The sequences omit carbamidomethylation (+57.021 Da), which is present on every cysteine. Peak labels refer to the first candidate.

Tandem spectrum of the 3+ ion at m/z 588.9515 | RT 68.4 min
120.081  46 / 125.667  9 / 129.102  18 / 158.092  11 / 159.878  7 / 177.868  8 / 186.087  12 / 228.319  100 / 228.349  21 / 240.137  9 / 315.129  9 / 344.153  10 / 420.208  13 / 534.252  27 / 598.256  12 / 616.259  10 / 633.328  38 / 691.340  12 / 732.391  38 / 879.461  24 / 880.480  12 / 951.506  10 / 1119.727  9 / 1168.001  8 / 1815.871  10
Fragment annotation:
420.208,y4
534.252,y5
633.328,y6
732.391,y7
879.461,y8
186.087,b2
315.129,b3
616.259,b6
129.102,y1-H2O
598.256,b6-H2O
158.092,a2
120.081,Imm-F
Best match: NAEETAAQAFVVNTGDK
ID confidence: firm
Competing matches: none found
PTMs: none | Chemical formula: C74H117N21O29 | Calculated monoisotopic mass: 1763.8326 Da | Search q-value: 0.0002

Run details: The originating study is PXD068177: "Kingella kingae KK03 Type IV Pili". The specimen is from Kingella kingae PYKK081. Conditions of this sample: strain: KK03; genotype: wild type; material: purified type IV pili; medium: chocolate agar. Peptides were generated by digestion with trypsin. Spectra from Orbitrap Exploris 480.